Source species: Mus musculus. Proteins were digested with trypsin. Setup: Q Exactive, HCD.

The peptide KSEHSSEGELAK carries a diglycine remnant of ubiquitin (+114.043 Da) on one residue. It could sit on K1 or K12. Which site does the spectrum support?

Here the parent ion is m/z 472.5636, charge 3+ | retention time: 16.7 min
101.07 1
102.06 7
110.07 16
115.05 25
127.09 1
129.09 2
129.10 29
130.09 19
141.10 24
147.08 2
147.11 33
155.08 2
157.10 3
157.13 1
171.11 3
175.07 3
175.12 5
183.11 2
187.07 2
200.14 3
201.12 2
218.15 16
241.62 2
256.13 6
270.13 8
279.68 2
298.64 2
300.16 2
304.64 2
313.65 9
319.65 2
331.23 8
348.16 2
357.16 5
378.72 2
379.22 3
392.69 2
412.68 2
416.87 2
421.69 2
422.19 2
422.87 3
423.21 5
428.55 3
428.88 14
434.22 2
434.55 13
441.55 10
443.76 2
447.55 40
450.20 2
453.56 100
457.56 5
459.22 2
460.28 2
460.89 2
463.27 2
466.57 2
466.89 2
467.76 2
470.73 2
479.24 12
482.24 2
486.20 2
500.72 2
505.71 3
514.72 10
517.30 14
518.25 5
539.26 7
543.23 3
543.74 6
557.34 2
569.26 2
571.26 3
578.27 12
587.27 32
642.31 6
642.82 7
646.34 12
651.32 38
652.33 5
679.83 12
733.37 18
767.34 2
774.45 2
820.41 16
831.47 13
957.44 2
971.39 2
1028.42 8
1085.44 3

The peptide is K[+114.0429]SEHSSEGELAK; the site is K1. ion(s): y1 at 147.11, y11^2 at 587.27 and y7 at 733.37 | fits: K1 | does not fit: K12.

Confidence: 0.99
Marked peaks: imm(E) at 102.06 | imm(H) at 110.07 | y1-18 at 129.10 | y1-17 at 130.09 | y1 at 147.11 | y2-18 at 200.14 | y2-17 at 201.12 | y2 at 218.15 | b4^2 at 298.64 | int(GEL) at 300.16 | y3 at 331.23 | b7^2 at 450.20 | b3 at 459.22 | y4 at 460.28 | precursor-18^3 at 466.57 | precursor-17^3 at 466.89 | y9-17^2 at 470.73 | y9^2 at 479.24 | y5 at 517.30 | b9^2 at 543.23 | b4-18 at 578.27 | y11^2 at 587.27 | y6 at 646.34 | y7 at 733.37 | y8 at 820.41 | b9 at 1085.44